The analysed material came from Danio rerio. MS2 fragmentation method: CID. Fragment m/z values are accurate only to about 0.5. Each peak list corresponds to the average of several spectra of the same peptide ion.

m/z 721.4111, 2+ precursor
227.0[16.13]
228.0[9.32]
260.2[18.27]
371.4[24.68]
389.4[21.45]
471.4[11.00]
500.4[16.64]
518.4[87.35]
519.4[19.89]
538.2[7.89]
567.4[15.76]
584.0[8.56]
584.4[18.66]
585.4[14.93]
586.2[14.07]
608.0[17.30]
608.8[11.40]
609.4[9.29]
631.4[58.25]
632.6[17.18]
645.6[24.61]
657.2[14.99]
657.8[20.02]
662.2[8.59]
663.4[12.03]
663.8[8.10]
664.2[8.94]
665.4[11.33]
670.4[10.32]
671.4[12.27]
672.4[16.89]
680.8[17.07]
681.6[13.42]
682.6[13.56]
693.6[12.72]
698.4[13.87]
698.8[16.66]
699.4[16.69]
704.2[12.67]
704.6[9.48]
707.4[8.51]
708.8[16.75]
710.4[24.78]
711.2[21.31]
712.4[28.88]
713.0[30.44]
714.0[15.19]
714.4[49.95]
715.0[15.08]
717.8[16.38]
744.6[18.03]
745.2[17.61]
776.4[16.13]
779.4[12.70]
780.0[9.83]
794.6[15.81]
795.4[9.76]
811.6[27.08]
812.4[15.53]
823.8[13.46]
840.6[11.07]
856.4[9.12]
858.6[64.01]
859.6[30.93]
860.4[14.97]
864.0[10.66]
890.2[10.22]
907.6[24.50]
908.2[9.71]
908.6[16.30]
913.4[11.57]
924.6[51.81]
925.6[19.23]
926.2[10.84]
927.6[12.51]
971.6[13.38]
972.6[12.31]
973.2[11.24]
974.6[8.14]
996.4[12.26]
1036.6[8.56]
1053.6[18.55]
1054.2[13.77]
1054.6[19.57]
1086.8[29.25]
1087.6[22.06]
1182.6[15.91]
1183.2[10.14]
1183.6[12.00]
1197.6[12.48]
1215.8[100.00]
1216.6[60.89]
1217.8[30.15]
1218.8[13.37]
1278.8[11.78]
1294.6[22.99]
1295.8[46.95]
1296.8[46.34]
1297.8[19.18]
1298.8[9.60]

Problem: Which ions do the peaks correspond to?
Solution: 260.2 y_2+; 389.4 y_3+; 471.4 b_4+; 500.4 y_4-H2O+; 518.4 y_4+; 519.4 y_4+ 13C; 584.4 b_5+; 631.4 y_5+; 632.6 y_5+ 13C; 698.4 b_6+; 744.6 y_6+; 811.6 b_7+; 812.4 b_7+ 13C; 840.6 y_7-H2O+; 858.6 y_7+; 859.6 y_7+ 13C; 907.6 b_8-NH3+; 924.6 b_8+; 925.6 b_8+ 13C; 971.6 y_8+; 1053.6 b_9+; 1086.8 y_9+; 1215.8 y_10+; 1278.8 b_11-NH3+; 1295.8 b_11+; 1296.8 b_11+ 13C

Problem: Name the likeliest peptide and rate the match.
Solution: IIEDLNILEELK
Match probability: 0.99

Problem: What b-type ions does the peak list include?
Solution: b4, b5, b6, b7, b8, b9 and b11.